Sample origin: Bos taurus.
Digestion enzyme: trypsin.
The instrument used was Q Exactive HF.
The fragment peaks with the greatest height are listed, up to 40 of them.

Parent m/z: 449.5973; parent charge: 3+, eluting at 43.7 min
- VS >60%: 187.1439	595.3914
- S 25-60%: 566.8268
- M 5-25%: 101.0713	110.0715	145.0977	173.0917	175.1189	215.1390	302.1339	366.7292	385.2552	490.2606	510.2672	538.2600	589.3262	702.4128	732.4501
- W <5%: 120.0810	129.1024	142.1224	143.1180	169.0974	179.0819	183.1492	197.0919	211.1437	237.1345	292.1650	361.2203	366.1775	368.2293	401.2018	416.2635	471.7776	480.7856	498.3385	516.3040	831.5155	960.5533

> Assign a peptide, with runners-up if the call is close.
TITAEVHPIPLR, 0.99

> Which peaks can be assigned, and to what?
- a2+, 187.1439
- y5+, 595.3914
- y10++, 566.8268
- immonium H, 110.0715
- y6+, 732.4501
- y6++, 366.7292
- int. TAE, 302.1339
- b2+, 215.1390
- y3+, 385.2552
- y1+, 175.1189
- int. TA, 173.0917
- int. TA-CO, 145.0977
- y9++, 516.3040
- int. VH, 237.1345
- int. TAEV, 401.2018
- y8++, 480.7856
- y3-NH3+, 368.2293
- y7+, 831.5155
- int. PI-CO, 183.1492
- y7++, 416.2635
- y4+, 498.3385
- int. EVH, 366.1775
- y8-H2O++, 471.7776
- int. PI, 211.1437
- y8+, 960.5533

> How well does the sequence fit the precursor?
By calculation the m/z is 449.5979, which means an error of -1.3 ppm.